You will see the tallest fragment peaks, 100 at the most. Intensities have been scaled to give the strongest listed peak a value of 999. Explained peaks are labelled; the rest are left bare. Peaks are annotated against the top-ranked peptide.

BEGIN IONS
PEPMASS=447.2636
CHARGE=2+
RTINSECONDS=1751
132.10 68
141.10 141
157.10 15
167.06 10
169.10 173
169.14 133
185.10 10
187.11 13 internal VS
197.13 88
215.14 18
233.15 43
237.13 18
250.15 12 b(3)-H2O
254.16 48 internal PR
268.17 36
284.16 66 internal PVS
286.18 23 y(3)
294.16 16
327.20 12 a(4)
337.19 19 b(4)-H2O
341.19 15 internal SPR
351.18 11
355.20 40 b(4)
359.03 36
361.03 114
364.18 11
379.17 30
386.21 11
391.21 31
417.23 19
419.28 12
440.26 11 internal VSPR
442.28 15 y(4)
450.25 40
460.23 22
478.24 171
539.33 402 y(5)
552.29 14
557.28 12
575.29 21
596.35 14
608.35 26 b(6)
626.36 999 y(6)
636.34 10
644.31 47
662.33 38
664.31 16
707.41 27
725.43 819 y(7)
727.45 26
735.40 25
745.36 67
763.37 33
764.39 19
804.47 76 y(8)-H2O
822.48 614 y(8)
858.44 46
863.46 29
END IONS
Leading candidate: APVSPRPGL, 0.99
Modified residues: none
Protein match: Arrestin domain-containing protein 1 (ARRDC1, Q8N5I2)
Residues: 289-297
Protein's organism: Homo sapiens
Measured neutral mass: 892.513 Da
Order not shown by the fragments: P7-L9

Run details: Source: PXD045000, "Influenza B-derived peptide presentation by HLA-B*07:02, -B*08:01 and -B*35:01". The material is from Homo sapiens. Sample conditions: strain: C1R.B*07:02; material: B-lymphoblastoid cells; genotype: transfected with HLA-B*07:02; treatment: uninfected; extract: HLA class I peptides immunopurified with W6/32 antibody; fraction: pool 1. Keep in mind that nobody digested this sample with a protease before measuring it. Instrument of acquisition: Q Exactive.